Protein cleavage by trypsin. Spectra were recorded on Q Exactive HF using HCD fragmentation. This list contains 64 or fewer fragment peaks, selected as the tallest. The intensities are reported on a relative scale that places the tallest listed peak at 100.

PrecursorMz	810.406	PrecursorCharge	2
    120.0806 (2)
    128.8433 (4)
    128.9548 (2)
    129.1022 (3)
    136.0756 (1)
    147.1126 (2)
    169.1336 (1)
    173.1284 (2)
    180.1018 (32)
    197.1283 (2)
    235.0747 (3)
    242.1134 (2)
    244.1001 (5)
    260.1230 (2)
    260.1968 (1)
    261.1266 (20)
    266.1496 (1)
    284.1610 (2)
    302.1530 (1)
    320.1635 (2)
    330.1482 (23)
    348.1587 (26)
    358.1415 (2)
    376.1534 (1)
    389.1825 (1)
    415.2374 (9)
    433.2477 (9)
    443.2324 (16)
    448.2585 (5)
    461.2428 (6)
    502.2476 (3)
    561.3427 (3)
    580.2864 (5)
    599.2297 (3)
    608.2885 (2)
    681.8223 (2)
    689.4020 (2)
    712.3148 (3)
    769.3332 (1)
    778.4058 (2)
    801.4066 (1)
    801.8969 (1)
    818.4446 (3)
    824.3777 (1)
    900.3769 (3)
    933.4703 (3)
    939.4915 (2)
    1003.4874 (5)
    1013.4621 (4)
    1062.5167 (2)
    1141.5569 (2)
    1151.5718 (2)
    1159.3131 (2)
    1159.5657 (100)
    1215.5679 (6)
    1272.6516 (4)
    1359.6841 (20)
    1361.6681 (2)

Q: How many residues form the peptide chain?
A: Number of residues: 14.

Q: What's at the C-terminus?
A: Lysine, written K.

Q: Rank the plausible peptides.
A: IM[Oxidation]SIPEDEQIGMLK
Match probability: 0.99

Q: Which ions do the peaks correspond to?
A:
129.1022,y(1)-H2O
147.1126,y(1)
197.1283,b(2)-CH4SO
235.0747,internal M[Oxidation]S
260.1968,y(2)
261.1266,b(2)
284.1610,b(3)-CH4SO
302.1530,internal IGM
320.1635,a(3)
330.1482,b(3)-H2O
348.1587,b(3)
415.2374,internal IGML
433.2477,a(4)
443.2324,b(4)-H2O
448.2585,y(4)
461.2428,b(4)
561.3427,y(5)
580.2864,y(10)^2
599.2297,internal PEDEQ
689.4020,y(6)
712.3148,internal PEDEQI
778.4058,parent-CH4SO^2
801.4066,parent-H2O^2
801.8969,parent-NH3^2
818.4446,y(7)
933.4703,y(8)
1062.5167,y(9)
1141.5569,y(10)-H2O
1159.5657,y(10)
1272.6516,y(11)
1359.6841,y(12)